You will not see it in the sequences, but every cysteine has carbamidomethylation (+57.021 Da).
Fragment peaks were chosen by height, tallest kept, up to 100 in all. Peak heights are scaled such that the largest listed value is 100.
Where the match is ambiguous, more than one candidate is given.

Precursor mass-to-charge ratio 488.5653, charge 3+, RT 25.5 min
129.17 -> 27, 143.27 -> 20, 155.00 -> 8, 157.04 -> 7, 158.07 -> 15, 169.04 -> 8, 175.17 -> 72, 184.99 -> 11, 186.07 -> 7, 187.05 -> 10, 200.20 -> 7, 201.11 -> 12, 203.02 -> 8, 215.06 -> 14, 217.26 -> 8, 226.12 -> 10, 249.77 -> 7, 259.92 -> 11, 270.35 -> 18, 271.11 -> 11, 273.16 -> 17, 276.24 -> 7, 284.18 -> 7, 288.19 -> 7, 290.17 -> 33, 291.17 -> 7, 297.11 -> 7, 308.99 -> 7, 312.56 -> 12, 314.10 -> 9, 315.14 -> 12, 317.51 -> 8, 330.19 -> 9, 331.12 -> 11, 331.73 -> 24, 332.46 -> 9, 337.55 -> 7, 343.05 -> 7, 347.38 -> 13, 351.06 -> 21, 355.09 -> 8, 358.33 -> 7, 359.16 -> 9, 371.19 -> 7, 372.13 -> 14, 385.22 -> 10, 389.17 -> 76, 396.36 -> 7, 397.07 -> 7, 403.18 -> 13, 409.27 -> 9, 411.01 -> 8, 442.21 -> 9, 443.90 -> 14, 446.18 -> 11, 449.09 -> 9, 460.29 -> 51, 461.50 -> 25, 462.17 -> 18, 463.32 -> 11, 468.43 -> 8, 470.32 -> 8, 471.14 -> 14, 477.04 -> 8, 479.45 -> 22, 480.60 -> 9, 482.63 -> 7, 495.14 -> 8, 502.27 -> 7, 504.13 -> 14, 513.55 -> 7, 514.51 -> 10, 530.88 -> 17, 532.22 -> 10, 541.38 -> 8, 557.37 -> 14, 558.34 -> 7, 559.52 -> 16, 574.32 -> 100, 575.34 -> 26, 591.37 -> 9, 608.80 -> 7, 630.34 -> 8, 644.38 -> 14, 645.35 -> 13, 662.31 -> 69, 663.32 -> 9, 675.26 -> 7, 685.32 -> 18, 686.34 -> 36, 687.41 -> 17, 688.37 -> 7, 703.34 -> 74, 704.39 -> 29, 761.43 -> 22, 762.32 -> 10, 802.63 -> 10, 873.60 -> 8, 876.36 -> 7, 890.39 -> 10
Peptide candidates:
1) MKDSEAVENAVDR | confident
Precursor error: +1.3 ppm
Matched intensity: 47%
Bond coverage: 9 of 12
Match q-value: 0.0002
Peak identities: 175.17 is y1, 290.17 is y2, 389.17 is y3, 460.29 is y4, 574.32 is y5, 703.34 is y6, 873.60 is y8, 462.17 is b4, 662.31 is b6, 331.73 is b6++, 761.43 is b7, 890.39 is b8, 158.07 is y1-NH3, 273.16 is y2-NH3, 371.19 is y3-H2O, 686.34 is y6-NH3, 575.34 is y5 isotope, 663.32 is b6 isotope, 687.41 is y6-NH3 isotope, 704.39 is y6 isotope, 762.32 is b7 isotope

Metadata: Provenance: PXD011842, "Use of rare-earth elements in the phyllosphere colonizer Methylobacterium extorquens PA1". The sample was sourced from Methylorubrum extorquens PA1. Sample conditions: strain: PA1; material: bacterial cells; setting: in planta (Arabidopsis thaliana phyllosphere). Digested with trypsin. Fragmentation was carried out by HCD, with Orbitrap Fusion as the instrument. The fragment scans are low resolution (about ±0.5 m/z).